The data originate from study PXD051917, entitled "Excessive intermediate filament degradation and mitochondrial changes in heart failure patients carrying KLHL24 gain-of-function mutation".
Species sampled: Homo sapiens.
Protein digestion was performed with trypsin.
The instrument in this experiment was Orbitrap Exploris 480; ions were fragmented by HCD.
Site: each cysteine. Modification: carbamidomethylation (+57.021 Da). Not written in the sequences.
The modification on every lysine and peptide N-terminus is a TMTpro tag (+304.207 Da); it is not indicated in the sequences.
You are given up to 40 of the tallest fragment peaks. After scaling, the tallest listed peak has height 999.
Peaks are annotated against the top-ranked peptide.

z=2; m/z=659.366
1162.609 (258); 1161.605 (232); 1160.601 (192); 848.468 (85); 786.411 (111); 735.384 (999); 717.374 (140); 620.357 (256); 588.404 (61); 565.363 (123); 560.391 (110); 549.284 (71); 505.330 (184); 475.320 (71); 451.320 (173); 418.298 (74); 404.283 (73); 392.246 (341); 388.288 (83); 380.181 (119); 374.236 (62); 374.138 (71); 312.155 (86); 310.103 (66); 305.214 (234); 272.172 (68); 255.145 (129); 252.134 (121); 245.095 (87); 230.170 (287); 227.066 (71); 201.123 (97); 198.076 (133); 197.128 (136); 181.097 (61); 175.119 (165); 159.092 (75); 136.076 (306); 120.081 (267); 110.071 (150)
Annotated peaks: 175.119 (y1+), 272.172 (y2+), 786.411 (b4+), 255.145 (y2-NH3+), 120.081 (F immonium), 136.076 (Y immonium), 305.214 (tag ion)
Top hit: NYFGLFPR
Assignment confidence: fairly high, 90%
Molecular formula: C58[13C]7H93N13[15N]2O14
Theoretical neutral mass: 1316.7202 Da
Cleavages seen: 3 of 7
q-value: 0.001
Residues the ladder does not order: N1-G4, L5-F6